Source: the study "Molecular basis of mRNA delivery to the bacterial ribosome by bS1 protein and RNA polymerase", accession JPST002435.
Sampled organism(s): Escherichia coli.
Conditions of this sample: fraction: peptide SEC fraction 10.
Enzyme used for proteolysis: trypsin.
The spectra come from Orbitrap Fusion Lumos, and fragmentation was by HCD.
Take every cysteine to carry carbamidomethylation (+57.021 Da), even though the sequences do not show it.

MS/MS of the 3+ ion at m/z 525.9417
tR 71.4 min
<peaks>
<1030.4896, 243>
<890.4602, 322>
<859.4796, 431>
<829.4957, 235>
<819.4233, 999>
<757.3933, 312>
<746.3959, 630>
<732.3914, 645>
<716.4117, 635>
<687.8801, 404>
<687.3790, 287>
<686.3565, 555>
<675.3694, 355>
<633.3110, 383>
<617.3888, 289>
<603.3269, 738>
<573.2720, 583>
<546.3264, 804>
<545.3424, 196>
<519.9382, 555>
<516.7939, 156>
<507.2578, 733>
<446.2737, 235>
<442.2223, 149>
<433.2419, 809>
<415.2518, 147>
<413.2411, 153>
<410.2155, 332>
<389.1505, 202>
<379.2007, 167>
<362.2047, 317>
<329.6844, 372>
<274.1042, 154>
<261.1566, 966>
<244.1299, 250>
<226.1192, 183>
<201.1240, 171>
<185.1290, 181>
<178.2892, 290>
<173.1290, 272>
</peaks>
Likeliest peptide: LALCDIASGEISQAK
Reliability: 99%
Mass error: +3.7 ppm
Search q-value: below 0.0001
Protein match: Glucokinase (glk, P0A6V9)
Location: 17-31
Species: Escherichia coli
Peak annotations: 185.1290 (b2) | 201.1240 (y2-NH3) | 274.1042 (SGE internal) | 389.1505 (LCD internal) | 410.2155 (y8++) | 433.2419 (y4) | 519.9382 (prec-H2O+++) | 546.3264 (y5) | 573.2720 (b5) | 675.3694 (y6) | 686.3565 (b6) | 732.3914 (y7) | 757.3933 (b7) | 819.4233 (y8) | 890.4602 (y9) | 1030.4896 (b10)